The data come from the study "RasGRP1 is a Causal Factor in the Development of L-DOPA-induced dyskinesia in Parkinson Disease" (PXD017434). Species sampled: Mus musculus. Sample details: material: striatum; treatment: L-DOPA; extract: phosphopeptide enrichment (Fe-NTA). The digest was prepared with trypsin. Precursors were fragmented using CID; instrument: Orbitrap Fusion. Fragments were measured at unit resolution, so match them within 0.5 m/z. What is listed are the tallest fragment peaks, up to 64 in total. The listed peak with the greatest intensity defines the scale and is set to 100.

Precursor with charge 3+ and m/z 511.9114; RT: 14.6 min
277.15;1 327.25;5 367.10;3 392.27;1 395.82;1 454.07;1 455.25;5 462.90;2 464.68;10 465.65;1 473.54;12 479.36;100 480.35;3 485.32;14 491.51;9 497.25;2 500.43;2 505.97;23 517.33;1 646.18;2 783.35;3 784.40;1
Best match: [+229.1629]-RS[+79.9663]PTHEMNPR, 0.85
Modifications: a TMT 6/10/11-plex tag on the N-terminus and phosphorylation on S2
Formula: C57[13C]4H102N20[15N]O21PS
Bonds covered: 2 of 9
Observed mass: 1532.712 Da
Residues the ladder does not order: R1-S2, P3-T4, H5-R10
Fragment ions: 479.36 is parent-H3PO4³⁺; 505.97 is parent-H2O³⁺; 491.51 is y8²⁺; 455.25 is b2-H3PO4; 327.25 is b4-H3PO4²⁺; 783.35 is y6; 784.40 is y6 iso1